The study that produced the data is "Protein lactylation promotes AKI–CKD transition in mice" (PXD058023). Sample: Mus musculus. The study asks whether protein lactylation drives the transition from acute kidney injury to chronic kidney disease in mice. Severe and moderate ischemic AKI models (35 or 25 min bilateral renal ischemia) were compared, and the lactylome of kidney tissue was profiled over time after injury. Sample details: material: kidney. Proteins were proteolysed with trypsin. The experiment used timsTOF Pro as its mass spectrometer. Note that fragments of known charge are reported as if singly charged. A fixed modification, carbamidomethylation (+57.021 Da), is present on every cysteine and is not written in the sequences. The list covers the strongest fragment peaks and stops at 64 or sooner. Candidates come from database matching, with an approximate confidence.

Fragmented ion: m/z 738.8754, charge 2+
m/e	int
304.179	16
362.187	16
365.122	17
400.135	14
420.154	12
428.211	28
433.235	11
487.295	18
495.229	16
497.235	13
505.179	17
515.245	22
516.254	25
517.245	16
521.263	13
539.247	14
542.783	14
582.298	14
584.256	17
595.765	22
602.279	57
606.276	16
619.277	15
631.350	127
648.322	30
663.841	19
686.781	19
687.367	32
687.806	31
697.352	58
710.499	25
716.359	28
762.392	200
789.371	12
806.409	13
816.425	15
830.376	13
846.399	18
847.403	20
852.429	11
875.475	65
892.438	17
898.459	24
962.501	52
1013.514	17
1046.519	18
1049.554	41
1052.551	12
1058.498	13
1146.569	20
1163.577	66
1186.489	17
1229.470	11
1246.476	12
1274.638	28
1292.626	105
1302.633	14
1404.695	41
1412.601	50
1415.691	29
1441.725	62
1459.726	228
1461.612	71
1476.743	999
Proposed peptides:
1. ALENSSIMK[Lactyl]GAQR: 90%
Elemental formula: C60H105N19O22S
Theoretical neutral mass: 1475.7402 Da
Precursor mass error: -2.7 ppm
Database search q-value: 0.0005
Protein match: Proline dehydrogenase 1, mitochondrial (Prodh, Q9WU79)
Location: 564-576
Stretches of unproven order: A1-L2, G10-Q12
Annotated peaks: 428.211 b4, 497.235 b5-H2O, 515.245 b5, 582.298 y10 2+, 602.279 b6, 631.350 y5, 697.352 b7-H2O, 762.392 y6, 846.399 b8, 875.475 y7, 962.501 y8, 1046.519 b9, 1146.569 y10-NH3, 1163.577 y10, 1274.638 a12, 1292.626 y11, 1302.633 b12, 1476.743 precursor